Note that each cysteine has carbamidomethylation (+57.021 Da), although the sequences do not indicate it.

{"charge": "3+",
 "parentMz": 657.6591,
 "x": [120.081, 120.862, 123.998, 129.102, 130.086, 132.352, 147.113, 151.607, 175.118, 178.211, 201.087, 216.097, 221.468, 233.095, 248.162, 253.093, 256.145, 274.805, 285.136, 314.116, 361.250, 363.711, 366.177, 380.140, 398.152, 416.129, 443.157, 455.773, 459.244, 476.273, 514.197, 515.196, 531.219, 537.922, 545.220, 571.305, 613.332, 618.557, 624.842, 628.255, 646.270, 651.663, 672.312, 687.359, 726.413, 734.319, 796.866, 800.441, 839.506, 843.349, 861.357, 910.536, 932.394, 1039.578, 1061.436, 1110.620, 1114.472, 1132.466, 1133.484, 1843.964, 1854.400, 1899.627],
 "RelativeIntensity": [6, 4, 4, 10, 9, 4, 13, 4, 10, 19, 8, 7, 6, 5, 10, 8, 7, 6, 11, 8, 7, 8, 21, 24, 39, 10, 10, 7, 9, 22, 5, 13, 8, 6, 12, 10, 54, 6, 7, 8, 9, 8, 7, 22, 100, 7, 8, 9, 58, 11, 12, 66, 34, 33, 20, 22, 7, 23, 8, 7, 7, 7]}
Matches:
#1 EMHFTSQAEAILHDLTK, probability 0.99
Modifications: none; Precursor mass error: -0.7 ppm; Matched intensity: 77%; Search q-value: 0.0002; Precursor neutral mass: 1969.955 Da; Stretches of unproven order: E1-H3, S6-Q7
Peaks accounted for: 120.08 = F immonium | 129.10 = y1-H2O | 130.09 = y1-NH3 | 147.11 = y1 | 201.09 = internal AE | 216.10 = internal SQ | 233.10 = a2 | 248.16 = y2 | 253.09 = internal HD | 285.14 = internal HF | 361.25 = y3 | 363.71 = y6 2+ | 366.18 = internal LHD | 380.14 = b3-H2O | 398.15 = b3 | 455.77 = y8 2+ | 459.24 = y4-NH3 | 476.27 = y4 | 531.22 = b9 2+ | 545.22 = b4 | 613.33 = y5 | 628.26 = b5-H2O | 646.27 = b5 | 651.66 = precursor-H2O 3+ | 726.41 = y6 | 796.87 = b14-H2O 2+ | 839.51 = y7 | 843.35 = b7-H2O | 861.36 = b7 | 910.54 = y8 | 932.39 = b8 | 1039.58 = y9 | 1061.44 = b9 | 1110.62 = y10 | 1114.47 = b10-H2O | 1132.47 = b10

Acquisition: The study covers Spodoptera frugiperda and Trichoplusia ni. Recorded for this sample: strain: High Five; material: cells; extract: tryptic peptides, high pH reversed-phase prefractionated; method: MaxQuant Andromeda peak list, HCD FTMS. The protease here was trypsin. Fragments with a clear isotope pattern were recalculated as singly charged ions.